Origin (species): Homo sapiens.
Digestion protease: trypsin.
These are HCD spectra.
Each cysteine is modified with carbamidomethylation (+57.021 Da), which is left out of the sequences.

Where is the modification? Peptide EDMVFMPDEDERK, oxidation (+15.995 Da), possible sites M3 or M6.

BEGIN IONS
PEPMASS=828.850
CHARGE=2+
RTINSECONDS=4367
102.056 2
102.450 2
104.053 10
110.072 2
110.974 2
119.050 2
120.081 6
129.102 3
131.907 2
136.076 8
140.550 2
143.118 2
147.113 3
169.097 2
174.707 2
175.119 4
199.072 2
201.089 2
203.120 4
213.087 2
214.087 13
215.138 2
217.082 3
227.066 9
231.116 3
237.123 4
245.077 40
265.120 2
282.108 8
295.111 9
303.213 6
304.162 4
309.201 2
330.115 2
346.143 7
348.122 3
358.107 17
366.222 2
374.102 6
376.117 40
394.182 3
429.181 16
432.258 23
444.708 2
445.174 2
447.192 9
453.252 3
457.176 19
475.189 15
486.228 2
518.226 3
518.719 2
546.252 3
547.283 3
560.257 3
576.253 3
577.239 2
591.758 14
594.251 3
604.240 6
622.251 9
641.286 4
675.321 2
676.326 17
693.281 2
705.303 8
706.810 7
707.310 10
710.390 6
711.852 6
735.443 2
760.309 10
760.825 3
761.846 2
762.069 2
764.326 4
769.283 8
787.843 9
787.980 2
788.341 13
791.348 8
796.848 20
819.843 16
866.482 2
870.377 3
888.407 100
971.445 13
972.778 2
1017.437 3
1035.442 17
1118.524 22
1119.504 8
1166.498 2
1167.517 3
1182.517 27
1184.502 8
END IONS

For b3 at 376.117, y8 at 1035.442 and y9 at 1182.517, M6 gives a match and placement on M3 gives none. Modification site M6, peptide EDMVFM(ox)PDEDERK.

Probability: 99%
Ion assignments: 147.113 y1 +K, 303.213 y2 +R, 432.258 y3 +E, 547.283 y4 +D, 676.326 y5 +E, 791.348 y6 +D, 888.407 y7 +P, 444.708 y7(2+), 1035.442 y8 +M(ox), 518.226 y8(2+), 1182.517 y9 +F, 591.758 y9(2+), 641.286 y10(2+) +V, 706.810 y11(2+) +M, 764.326 y12(2+) +D, 245.077 b2 +ED, 376.117 b3 +M, 475.189 b4 +V, 622.251 b5 +F, 769.283 b6 +M(ox), 129.102 y1-H2O, 971.445 y8-CH4SO, 1017.437 y8-H2O, 486.228 y8-CH4SO(2+), 227.066 b2-H2O, 358.107 b3-H2O, 457.176 b4-H2O, 604.240 b5-H2O, 102.056 a1, 217.082 a2, 348.122 a3, 447.192 a4, 796.848 precursor-CH4SO(2+), 819.843 precursor-H2O(2+), 203.120 int. MV-CO, 213.087 int. PD, 231.116 int. MV, 295.111 int. FM(ox), 346.143 int. DMV, 394.182 int. VFM(ox), 104.053 imm. M, 120.081 imm. F, 707.310 y11(2+)+i